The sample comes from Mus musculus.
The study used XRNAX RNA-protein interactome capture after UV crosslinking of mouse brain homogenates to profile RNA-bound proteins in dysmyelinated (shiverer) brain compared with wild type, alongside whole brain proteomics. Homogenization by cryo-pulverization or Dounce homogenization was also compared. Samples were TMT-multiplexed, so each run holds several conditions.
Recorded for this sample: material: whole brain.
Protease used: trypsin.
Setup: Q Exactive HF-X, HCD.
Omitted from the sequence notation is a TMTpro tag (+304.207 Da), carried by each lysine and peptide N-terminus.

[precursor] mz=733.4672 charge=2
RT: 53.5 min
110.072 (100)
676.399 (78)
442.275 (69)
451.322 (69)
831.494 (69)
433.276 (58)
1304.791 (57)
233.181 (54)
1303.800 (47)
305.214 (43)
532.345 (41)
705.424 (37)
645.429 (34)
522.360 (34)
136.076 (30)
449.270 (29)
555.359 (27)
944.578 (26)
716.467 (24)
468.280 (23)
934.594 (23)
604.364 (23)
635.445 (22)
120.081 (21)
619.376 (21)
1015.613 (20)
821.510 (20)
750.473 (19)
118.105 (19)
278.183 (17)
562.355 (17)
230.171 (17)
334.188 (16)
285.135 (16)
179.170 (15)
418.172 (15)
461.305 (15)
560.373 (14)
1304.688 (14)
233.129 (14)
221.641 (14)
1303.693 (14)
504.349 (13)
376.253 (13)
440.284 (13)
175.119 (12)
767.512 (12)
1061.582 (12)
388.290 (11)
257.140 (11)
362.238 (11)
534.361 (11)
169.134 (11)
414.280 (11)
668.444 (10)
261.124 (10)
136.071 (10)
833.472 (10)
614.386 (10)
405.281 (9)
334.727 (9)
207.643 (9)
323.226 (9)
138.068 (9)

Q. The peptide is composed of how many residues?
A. Number of residues: 8.

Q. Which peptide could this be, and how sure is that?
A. {"QVLADIAK": 0.99}

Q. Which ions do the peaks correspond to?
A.
305.214,whole tag
405.281,a1
433.276,b1
451.322,y1
504.349,a2
522.360,y2
532.345,b2
635.445,y3
645.429,b3
716.467,b4
750.473,y4
821.510,y5
831.494,b5
934.594,y6
944.578,b6
1015.613,b7

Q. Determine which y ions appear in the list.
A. y1, y2, y3, y4, y5 and y6.

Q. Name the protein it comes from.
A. La-related protein 7 (Larp7, Q05CL8), residues 27 to 34.